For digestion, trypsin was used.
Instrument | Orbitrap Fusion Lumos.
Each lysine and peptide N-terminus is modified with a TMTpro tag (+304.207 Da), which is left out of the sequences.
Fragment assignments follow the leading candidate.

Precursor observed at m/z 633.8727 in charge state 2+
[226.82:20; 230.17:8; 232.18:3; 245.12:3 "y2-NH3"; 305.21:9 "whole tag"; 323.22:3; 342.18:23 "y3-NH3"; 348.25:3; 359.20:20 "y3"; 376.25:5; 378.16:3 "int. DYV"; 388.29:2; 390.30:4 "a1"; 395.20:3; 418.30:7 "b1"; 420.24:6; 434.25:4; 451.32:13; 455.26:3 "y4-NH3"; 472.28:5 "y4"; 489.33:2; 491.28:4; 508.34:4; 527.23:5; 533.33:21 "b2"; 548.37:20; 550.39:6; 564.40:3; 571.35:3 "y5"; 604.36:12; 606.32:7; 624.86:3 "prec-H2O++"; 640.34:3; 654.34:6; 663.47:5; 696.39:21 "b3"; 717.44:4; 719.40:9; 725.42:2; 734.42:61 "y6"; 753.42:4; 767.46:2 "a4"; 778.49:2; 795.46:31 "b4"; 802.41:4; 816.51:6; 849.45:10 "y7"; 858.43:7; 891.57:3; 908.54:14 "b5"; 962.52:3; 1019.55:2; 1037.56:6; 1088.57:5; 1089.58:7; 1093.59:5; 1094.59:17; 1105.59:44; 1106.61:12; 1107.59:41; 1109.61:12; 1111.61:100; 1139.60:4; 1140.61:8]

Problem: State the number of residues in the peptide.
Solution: It has 8 residues.

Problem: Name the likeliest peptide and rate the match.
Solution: {"LDYVIPSR": 0.99}

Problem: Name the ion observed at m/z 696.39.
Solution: What appears at m/z 696.39 is b3, namely the first 3 residues (LDY), charge 1+.

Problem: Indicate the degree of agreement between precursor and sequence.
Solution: Error in ppm: +0.3 (calculated m/z 633.8725).